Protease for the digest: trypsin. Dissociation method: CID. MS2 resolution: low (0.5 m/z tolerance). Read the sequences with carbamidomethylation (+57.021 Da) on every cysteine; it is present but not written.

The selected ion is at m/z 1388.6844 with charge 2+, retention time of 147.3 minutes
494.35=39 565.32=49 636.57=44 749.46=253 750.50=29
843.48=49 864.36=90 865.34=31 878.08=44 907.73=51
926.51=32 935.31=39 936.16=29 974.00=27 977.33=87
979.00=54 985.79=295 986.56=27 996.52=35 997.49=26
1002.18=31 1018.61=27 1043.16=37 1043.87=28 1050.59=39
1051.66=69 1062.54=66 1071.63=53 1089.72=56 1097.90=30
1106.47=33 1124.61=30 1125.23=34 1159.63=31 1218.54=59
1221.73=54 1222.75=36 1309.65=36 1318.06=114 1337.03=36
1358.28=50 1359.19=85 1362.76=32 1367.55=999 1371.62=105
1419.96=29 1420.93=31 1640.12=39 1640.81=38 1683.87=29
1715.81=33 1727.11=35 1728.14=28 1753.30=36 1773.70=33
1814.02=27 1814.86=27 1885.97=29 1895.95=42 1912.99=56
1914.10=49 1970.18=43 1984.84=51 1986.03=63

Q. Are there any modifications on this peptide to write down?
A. Yes, report carbamylation on the N-terminus.

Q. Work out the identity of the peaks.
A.
y4 494.35
y5 565.32
y7 749.46
y8 864.36
y10 1062.54
y11 1218.54
y13 1419.96
y18 2+ 985.79
y19 2+ 1043.16
y20 2+ 1124.61
y23 2+ 1318.06
b8 1050.59
b16 1912.99
b16-NH3 1895.95
y7 13C 750.50
y8 13C 865.34
y13 13C 1420.93
b16 13C 1914.10

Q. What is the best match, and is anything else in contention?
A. [Carbamyl]-VISWYDNESGYSNRVVDLAAYIAK
ID confidence: 85%

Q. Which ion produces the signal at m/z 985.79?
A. m/z 985.79 = y18 2+; the last 18 residues (NESGYSNRVVDLAAYIAK), charge 2+.